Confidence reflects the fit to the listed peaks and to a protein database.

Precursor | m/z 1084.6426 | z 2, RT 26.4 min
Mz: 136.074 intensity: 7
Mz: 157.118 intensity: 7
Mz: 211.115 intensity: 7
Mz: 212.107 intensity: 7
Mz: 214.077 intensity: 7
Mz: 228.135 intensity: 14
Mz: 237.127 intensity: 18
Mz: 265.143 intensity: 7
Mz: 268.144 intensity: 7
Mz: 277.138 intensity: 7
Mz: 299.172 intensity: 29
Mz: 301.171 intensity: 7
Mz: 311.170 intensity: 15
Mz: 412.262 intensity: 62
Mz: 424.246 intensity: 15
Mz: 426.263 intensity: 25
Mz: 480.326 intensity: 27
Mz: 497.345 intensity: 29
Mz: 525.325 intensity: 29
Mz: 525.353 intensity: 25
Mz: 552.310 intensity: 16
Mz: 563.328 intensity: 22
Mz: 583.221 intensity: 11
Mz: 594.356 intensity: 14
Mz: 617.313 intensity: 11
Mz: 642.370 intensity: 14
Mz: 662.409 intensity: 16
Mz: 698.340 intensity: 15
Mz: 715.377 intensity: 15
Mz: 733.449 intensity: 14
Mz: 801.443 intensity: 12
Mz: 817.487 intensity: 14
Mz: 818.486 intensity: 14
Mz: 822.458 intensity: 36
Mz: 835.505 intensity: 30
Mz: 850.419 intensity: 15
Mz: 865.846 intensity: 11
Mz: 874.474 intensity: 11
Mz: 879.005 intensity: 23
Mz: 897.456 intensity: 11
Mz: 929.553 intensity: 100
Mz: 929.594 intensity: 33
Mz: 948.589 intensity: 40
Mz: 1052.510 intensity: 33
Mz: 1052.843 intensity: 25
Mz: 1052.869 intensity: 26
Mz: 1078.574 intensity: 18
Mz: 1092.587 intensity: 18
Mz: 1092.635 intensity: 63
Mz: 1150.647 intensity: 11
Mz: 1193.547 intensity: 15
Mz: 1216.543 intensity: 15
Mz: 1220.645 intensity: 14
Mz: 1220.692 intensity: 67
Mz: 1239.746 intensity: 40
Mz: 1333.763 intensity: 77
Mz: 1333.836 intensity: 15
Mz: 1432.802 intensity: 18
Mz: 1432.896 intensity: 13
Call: IAVQLPNVLQYPVAVFGAIR
Estimated probability: 0.90
Explained intensity: 50%
Observed mass: 2167.271 Da
Annotation: 136.074 (imm Y); 228.135 (int VQ); 299.172 (int AVQ); 311.170 (int PNV); 412.262 (b4); 563.328 (y5); 662.409 (y6); 715.377 (int PNVLQY); 733.449 (y7); 817.487 (b8-H2O); 818.486 (b8-NH3); 822.458 (y15++); 835.505 (b8); 879.005 (y16++); 929.553 (y9); 948.589 (b9); 1092.635 (y10); 1220.692 (y11); 1333.763 (y12)

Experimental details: Proteolytic enzyme: trypsin. Data were collected on Q Exactive HF.